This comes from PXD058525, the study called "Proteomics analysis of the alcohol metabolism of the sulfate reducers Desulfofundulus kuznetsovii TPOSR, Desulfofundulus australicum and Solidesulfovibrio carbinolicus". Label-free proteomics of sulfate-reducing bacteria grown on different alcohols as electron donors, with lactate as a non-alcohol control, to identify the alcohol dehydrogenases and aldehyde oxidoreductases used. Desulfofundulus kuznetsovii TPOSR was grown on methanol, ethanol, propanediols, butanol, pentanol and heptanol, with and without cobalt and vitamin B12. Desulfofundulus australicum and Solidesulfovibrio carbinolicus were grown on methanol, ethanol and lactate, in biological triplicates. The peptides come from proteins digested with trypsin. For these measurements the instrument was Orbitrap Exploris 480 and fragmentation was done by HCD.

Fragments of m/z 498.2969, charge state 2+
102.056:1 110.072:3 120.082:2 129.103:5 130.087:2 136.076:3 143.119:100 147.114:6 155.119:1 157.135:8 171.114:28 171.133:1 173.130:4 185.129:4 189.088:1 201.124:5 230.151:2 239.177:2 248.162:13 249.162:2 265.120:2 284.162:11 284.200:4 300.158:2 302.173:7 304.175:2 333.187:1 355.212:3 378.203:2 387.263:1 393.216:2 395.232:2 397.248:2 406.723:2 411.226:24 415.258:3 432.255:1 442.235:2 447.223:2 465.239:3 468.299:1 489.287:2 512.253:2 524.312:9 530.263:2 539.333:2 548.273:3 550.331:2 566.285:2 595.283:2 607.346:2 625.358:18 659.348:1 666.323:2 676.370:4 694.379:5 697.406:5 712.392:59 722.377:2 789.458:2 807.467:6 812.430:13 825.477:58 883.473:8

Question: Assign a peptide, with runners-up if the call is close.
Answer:
1. GILSTIYTK 99%

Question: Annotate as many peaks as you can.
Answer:
* 129.103 = y(1)-H2O
* 130.087 = y(1)-NH3
* 136.076 = immonium Y
* 143.119 = a(2)
* 147.114 = y(1)
* 171.114 = b(2)
* 173.130 = internal LS-CO
* 189.088 = internal ST
* 201.124 = internal LS
* 230.151 = y(2)-H2O
* 248.162 = y(2)
* 265.120 = internal YT
* 284.162 = internal LST-H2O
* 284.200 = b(3)
* 302.173 = internal LST
* 304.175 = y(5)-H2O^2
* 378.203 = internal TIY
* 393.216 = y(3)-H2O
* 411.226 = y(3)
* 415.258 = internal ILST
* 465.239 = internal STIY
* 489.287 = p-H2O^2
* 524.312 = y(4)
* 607.346 = y(5)-H2O
* 625.358 = y(5)
* 694.379 = y(6)-H2O
* 712.392 = y(6)
* 807.467 = y(7)-H2O
* 825.477 = y(7)

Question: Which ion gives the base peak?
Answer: m/z 143.119 represents a(2), namely the first 2 residues (GI), charge 1+, minus CO.

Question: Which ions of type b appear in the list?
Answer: b2 and b3.